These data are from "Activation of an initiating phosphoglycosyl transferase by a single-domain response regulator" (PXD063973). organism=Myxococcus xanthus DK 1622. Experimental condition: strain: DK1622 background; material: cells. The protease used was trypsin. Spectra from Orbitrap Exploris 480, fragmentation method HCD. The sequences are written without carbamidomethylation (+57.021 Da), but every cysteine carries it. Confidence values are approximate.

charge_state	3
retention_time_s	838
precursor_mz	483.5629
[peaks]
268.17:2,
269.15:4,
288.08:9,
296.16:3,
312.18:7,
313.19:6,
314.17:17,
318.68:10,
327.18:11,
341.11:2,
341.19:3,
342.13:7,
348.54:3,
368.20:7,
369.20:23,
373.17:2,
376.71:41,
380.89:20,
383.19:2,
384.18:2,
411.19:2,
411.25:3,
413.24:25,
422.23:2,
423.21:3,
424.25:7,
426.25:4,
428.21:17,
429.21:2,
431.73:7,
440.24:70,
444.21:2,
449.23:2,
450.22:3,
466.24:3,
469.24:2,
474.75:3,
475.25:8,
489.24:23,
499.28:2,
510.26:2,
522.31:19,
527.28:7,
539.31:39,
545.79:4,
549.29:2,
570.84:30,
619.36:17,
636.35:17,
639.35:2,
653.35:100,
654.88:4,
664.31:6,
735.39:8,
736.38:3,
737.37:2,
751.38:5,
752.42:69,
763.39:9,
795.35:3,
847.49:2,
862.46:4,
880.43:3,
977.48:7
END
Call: AN[+0.9840]GDLPEDPQVHR, 95%
Modifications: deamidation on N2 | Calculated monoisotopic mass: 1447.6692 Da | Bond coverage: 8 of 12 | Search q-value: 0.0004 | Protein: Acyl-CoA thioesterase 2 (tesB, Q1D5R3) | Location: 184-196
Interpreted peaks:
mz,ion
312.18,y2
411.25,y3
539.31,y4
636.35,y5
318.68,y5++
751.38,y6
880.43,y7
977.48,y8
489.24,y8++
545.79,y9++
341.11,b4-H2O